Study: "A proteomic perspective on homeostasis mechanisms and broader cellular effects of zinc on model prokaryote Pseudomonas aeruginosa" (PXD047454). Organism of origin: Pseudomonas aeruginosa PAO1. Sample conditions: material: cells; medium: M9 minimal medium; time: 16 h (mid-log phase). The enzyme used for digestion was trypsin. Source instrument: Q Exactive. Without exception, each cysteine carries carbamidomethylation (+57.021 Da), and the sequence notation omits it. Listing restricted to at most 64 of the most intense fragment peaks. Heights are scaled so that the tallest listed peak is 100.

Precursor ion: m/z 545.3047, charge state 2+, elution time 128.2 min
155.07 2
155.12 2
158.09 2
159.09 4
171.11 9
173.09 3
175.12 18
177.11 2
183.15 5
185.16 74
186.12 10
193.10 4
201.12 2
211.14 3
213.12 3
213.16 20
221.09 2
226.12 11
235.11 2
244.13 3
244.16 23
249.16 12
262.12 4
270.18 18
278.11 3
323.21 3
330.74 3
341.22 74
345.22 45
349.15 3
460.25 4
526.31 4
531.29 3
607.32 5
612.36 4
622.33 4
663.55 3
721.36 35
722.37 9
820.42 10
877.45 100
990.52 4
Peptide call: VIGVNFDGLR
Probability correct: 99%
Molecular formula: C49H80N14O14 | Calculated mass: 1088.5978 Da | Mass error: -2.7 ppm | Intensity explained: 63% | Protein: Probable thioredoxin (PA0953, Q9I505) | Organism: Pseudomonas aeruginosa | Residues whose order the peaks leave open: G8-L9
Annotation: y1-NH3+ (158.09), int. IG (171.11), y1+ (175.12), a2+ (185.16), b2+ (213.16), int. NF (262.12), b3+ (270.18), y3+ (345.22), y4+ (460.25), y5+ (607.32), y6+ (721.36), y7+ (820.42), y8+ (877.45), y9+ (990.52)